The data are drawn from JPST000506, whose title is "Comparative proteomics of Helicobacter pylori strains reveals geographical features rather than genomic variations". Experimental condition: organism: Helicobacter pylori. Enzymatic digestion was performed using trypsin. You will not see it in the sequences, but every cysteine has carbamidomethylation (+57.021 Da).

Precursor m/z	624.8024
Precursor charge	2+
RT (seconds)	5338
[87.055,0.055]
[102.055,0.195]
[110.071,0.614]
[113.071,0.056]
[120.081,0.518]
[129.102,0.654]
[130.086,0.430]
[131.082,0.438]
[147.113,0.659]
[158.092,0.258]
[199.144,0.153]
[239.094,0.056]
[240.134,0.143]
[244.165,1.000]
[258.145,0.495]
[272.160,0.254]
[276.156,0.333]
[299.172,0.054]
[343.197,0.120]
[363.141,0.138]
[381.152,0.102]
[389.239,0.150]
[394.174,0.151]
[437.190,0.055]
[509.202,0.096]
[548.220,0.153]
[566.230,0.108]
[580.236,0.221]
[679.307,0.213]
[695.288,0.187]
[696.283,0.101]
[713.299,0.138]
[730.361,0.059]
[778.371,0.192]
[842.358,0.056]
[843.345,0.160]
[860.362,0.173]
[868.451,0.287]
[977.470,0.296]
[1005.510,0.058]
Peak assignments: 147.113 -> y1 +K, 276.156 -> y2 +E, 389.239 -> y3 +I, 868.451 -> y7, 1005.510 -> y8 +H, 381.152 -> b3 +ENH, 566.230 -> b5 +GQ, 713.299 -> b6 +F, 860.362 -> b7 +F, 129.102 -> y1-H2O, 130.086 -> y1-NH3, 258.145 -> y2-H2O, 363.141 -> b3-H2O, 548.220 -> b5-H2O, 695.288 -> b6-H2O, 696.283 -> b6-NH3, 842.358 -> b7-H2O, 843.345 -> b7-NH3, 102.055 -> a1, 437.190 -> NHGQ internal, 87.055 -> imm. N, 110.071 -> imm. H, 120.081 -> imm. F
Hits: {"ENHGQFFIEK": 0.99}
Formula: C57H81N15O17 | Calculated monoisotopic mass: 1247.5935 Da | Precursor error: -2.6 ppm | Observed mass: 1247.590 Da | Order taken from the database: E1-N2, G4-Q5